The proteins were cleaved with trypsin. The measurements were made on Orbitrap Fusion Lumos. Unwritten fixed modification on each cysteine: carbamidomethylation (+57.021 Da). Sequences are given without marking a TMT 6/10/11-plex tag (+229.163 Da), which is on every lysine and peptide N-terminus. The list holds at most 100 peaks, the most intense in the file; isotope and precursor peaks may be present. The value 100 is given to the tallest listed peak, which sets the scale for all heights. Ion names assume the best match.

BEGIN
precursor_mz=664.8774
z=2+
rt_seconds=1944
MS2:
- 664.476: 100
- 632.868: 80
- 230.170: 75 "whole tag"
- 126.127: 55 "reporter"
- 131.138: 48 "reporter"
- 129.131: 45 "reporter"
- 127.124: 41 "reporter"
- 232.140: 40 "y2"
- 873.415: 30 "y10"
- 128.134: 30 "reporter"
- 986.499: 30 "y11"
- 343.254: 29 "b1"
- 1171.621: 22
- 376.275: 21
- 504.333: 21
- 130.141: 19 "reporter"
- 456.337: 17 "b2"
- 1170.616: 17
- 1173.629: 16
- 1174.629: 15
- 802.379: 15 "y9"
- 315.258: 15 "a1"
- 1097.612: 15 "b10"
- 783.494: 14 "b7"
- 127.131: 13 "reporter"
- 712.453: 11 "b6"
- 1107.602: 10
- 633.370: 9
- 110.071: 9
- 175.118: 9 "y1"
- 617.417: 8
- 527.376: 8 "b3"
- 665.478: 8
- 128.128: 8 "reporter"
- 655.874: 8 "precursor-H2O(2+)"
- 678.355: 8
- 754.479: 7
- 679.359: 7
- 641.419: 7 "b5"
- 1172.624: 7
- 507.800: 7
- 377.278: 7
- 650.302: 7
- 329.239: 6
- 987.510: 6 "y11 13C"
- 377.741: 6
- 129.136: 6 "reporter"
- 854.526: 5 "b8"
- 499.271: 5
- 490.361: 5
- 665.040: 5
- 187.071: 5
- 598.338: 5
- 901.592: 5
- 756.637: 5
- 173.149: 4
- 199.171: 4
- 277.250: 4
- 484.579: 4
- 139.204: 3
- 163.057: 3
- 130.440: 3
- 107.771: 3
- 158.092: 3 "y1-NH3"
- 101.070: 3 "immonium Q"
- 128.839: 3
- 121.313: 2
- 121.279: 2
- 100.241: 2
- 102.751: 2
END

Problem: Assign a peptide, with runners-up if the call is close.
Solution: {"IIAGGAAAQDGR": "99%"}

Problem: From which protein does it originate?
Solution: Disks large homolog 1 (DLG1, A0ABI7X870), residues 258 to 269.

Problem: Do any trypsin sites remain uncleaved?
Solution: No missed sites.

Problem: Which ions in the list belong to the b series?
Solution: b1, b2, b3, b5, b6, b7, b8 and b10.